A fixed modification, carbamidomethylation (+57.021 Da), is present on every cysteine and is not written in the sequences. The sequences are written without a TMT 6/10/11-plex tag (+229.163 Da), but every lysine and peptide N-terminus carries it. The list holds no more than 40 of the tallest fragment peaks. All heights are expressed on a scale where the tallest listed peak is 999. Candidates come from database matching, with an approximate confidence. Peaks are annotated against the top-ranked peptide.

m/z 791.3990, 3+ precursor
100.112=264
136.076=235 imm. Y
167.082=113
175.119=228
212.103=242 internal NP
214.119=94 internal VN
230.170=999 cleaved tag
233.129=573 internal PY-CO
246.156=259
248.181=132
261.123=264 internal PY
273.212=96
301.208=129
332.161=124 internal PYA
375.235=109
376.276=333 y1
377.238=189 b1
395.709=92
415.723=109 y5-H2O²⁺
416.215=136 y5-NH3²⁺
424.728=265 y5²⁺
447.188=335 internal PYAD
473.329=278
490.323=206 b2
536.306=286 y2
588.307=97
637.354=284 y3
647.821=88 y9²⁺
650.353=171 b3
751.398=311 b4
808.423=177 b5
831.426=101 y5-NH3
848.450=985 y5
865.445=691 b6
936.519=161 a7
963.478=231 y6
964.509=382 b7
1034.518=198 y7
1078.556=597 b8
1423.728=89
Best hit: FLCTGGVNPYADPNTCK, probability 0.99
Modifications: only the fixed ones
Chemical formula: C98[13C]8H164N24[15N]2O31S2
Calculated monoisotopic mass: 2371.1706 Da
Error: +1.9 ppm
Explained intensity: 82%
Measured neutral mass: 2371.175 Da
Order not shown by the fragments: P9-Y10, P13-N14

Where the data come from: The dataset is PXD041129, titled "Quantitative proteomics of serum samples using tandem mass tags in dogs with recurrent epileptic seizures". The sample derives from Canis lupus. The sample: material: serum. Protein digestion was performed with trypsin. The spectra were recorded on Q Exactive.